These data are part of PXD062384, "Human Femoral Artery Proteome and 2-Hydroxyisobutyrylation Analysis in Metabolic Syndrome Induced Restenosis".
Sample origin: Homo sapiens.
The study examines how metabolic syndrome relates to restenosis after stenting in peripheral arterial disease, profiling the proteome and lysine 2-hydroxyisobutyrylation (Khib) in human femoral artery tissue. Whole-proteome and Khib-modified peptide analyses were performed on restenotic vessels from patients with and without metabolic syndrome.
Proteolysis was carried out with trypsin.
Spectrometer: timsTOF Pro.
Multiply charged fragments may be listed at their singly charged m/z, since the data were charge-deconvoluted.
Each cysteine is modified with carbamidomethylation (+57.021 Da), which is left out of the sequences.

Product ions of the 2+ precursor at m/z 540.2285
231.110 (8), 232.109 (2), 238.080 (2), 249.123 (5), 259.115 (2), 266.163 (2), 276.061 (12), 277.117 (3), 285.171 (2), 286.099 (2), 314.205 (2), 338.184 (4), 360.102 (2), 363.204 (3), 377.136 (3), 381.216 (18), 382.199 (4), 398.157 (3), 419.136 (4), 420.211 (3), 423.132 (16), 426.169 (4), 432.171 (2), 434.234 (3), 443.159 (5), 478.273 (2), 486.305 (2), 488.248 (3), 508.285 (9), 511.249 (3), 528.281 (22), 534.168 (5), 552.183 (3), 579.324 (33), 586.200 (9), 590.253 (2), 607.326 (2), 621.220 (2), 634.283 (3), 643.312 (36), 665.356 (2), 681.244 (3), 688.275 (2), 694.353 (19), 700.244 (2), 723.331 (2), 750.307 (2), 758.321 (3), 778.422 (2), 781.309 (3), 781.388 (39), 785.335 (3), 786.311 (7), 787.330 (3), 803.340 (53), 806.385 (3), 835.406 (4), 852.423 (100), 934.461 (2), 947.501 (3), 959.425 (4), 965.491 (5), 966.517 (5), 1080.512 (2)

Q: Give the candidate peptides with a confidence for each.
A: EFCDFYAK (confidence 99%)

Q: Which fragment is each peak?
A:
mz,ion
249.123,a2
277.117,b2
363.204,y3-H2O
381.216,y3
419.136,b3-H2O
423.132,internal FCD
426.169,internal DFY
511.249,y4-NH3
528.281,y4
534.168,b4-H2O
552.183,b4
586.200,internal CDFY
643.312,y5
681.244,b5-H2O
785.335,y6-H2O
786.311,y6-NH3
803.340,y6

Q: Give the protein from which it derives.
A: LIM and senescent cell antigen-like-containing domain protein 3 (LIMS3, P0CW19), residues 53 to 60.

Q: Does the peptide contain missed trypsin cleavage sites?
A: None.